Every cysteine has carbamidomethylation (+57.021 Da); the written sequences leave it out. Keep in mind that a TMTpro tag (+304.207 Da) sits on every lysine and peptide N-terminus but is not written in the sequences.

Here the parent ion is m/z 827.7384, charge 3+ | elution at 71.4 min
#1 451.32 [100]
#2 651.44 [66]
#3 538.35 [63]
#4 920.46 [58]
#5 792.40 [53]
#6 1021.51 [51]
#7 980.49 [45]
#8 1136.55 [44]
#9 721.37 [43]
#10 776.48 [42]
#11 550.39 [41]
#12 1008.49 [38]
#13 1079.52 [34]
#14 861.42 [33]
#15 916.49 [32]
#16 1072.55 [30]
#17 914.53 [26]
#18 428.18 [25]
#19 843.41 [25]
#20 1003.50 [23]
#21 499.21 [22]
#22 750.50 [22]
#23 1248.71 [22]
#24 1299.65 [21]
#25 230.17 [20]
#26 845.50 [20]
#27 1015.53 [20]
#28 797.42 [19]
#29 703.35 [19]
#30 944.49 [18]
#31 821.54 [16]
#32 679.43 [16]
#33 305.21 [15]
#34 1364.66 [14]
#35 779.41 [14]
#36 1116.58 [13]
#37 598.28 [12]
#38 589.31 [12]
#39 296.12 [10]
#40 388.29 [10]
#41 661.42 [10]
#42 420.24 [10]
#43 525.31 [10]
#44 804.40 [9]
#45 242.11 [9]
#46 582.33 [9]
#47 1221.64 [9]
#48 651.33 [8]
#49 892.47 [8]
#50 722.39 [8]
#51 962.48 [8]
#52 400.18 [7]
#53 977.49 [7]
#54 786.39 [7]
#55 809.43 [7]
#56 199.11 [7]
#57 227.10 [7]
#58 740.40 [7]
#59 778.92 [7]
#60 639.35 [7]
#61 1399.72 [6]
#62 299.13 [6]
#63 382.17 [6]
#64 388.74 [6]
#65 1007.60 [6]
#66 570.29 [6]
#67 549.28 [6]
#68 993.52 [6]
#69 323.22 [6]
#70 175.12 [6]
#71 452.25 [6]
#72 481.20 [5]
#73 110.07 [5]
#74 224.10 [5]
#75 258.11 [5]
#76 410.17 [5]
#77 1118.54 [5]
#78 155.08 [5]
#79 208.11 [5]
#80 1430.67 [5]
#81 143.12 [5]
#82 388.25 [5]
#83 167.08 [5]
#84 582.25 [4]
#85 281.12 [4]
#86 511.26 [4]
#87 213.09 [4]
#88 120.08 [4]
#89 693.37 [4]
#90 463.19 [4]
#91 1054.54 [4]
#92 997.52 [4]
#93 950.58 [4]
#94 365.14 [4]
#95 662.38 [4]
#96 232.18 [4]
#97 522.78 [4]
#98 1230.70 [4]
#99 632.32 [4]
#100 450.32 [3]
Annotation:
y1 +K	451.32
y2 +V	550.39
y3 +E	679.43
y4 +P	776.48
y4++	388.74
b1 +M[Oxidation]	452.25
b2 +H	589.31
b4 +GG	703.35
b5 +T	804.40
b6 +G	861.42
b7 +F	1008.49
b8 +A	1079.52
b9 +G	1136.55
b11 +ID	1364.66
y3-H2O	661.42
y5-H3PO4	845.50
b2-CH4SO	525.31
b3-CH4SO	582.33
b4-CH4SO	639.35
b5-CH4SO	740.40
b5-H2O	786.39
b6-CH4SO	797.42
b6-H2O	843.41
b7-CH4SO	944.49
b8-CH4SO	1015.53
b9-CH4SO	1072.55
b9-H2O	1118.54
a7	980.49
Imm-H	110.07
Imm-F	120.08
intact tag	305.21
Proposed peptide: M[Oxidation]HGGTGFAGIDSSS[Phospho]PEVK
Probability correct: 90%
Other contenders: M[Oxidation]HGGTGFAGIDS[Phospho]SSPEVK, probability 5%
PTMs: oxidation on M1 and phosphorylation on S14
Elemental formula: C91[13C]14H168N23[15N]4O37PS
Precursor mass error: +1.2 ppm
Taxon: Mus musculus
Precursor neutral mass: 2480.193 Da

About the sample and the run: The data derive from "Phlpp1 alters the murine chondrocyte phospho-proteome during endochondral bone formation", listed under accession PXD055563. Taxon: Mus musculus. Sample details: material: chondrocytes; extract: phosphopeptide enriched (Fe-NTA); fraction: 11. Proteins were cut into peptides with trypsin. The spectra were recorded on Orbitrap Fusion Lumos.